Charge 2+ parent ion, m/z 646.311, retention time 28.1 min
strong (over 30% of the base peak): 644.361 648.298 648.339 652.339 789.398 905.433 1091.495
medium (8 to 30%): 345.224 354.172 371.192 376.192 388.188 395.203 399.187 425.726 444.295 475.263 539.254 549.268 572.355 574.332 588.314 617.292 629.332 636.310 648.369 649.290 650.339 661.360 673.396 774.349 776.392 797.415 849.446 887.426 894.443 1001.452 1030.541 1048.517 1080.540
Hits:
1) SLGEEDSVSGVGR [0.99]
PTMs: none
Matched intensity: 22%
Bond coverage: 6 of 12
Residues whose order the peaks leave open: S1-L2, G3-E4, S9-R13
Interpreted peaks:
475.263 → y(5)
574.332 → y(6)
661.360 → y(7)
776.392 → y(8)
887.426 → y(9)-H2O
905.433 → y(9)
1091.495 → y(11)

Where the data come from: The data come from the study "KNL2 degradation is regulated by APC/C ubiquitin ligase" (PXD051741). This one is from Arabidopsis thaliana. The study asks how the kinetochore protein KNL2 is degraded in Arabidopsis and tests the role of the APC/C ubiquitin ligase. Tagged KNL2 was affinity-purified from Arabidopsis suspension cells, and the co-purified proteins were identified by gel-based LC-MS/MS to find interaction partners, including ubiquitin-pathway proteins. Digestion of the proteins employed trypsin. Acquired on maXis.